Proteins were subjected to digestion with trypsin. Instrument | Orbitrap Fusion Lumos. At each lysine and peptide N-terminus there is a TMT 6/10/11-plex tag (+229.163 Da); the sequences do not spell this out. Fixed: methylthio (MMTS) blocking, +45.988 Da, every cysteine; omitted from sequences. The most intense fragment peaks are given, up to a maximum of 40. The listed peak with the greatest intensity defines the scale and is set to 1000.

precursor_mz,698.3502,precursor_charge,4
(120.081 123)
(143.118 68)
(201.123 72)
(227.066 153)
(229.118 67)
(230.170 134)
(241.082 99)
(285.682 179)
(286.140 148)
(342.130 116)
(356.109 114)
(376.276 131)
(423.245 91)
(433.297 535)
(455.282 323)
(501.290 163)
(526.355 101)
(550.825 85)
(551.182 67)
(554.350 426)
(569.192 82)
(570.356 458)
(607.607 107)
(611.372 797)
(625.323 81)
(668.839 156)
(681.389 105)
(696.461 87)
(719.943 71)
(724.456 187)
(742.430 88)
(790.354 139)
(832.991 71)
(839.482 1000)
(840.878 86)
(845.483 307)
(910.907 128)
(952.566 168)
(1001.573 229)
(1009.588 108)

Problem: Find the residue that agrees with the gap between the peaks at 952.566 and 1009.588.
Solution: A difference of 57.022 is observed; it matches glycine (G), residue mass 57.021.

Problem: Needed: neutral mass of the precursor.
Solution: 2789.372 Da, from (m/z − 1.00728) × 4.

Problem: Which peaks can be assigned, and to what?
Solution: {"376.28": "y1 +K", "433.30": "y2 +G", "570.36": "y3 +H", "285.68": "y3^2", "845.48": "y5 +FQ", "423.25": "y5^2", "1001.57": "y7 +GV", "501.29": "y7^2", "550.83": "y8^2 +V", "625.32": "y9^2 +C", "668.84": "y10^2 +S", "790.35": "y11^2 +Y(+79.97)", "840.88": "y12^2 +T", "455.28": "b3 +GPA", "554.35": "b4 +V", "611.37": "b5 +G", "724.46": "b6 +I", "839.48": "b7 +D", "952.57": "b8 +L", "1009.59": "b9 +G", "681.39": "y4-NH3", "910.91": "y14-H2O^2", "526.36": "a4", "696.46": "a6", "201.12": "int. ID-CO", "229.12": "int. ID", "286.14": "int. GID", "120.08": "immonium F", "230.17": "cleaved tag"}

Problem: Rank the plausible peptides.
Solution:
  GPAVGIDLGTTY(+79.97)SCVGVFQHGK: 85%
  GPAVGIDLGTT(+79.97)YSCVGVFQHGK: 5%
Localization is not certain.

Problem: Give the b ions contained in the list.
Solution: b3, b4, b5, b6, b7, b8 and b9.

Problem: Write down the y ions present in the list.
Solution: y1, y2, y3, y5, y7, y8, y9, y10, y11 and y12.

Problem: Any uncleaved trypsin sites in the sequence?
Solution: Missed cleavages: none.